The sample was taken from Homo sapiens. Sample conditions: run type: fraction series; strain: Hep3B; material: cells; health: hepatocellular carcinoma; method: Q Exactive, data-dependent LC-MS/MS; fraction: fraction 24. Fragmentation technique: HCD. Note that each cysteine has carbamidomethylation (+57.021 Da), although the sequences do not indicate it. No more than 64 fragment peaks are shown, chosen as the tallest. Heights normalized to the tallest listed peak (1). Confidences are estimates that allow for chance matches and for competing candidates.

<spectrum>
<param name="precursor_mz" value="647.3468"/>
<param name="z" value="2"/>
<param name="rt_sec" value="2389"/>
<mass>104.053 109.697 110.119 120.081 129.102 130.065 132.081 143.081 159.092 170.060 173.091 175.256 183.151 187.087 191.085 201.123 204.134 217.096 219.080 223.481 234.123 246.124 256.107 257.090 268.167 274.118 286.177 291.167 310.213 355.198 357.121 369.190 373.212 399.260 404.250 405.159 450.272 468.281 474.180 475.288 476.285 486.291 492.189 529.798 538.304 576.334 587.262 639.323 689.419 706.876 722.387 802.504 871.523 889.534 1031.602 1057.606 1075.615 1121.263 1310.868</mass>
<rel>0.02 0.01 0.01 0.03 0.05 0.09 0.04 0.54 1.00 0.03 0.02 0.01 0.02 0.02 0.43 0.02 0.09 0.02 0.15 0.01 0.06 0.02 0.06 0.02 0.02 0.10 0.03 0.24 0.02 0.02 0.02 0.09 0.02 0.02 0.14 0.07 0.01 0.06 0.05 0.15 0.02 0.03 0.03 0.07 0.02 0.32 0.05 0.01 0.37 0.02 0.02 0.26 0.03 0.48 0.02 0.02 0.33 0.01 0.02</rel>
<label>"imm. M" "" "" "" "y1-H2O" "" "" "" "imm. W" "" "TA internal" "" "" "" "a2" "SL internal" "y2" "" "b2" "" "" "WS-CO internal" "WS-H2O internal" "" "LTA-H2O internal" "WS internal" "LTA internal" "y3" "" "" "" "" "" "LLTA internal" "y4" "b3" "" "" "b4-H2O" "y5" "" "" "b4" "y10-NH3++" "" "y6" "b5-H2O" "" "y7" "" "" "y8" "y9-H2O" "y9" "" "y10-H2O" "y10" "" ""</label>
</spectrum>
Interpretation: SMWSLLTALSGK (prob. 0.99)
Molecular formula: C58H96N14O17S | Monoisotopic mass: 1292.6799 Da | Bonds covered: 9 of 11 | From protein: Condensin complex subunit 2 (NCAPH, Q15003) | Species: Homo sapiens | Neutral mass: 1292.679 Da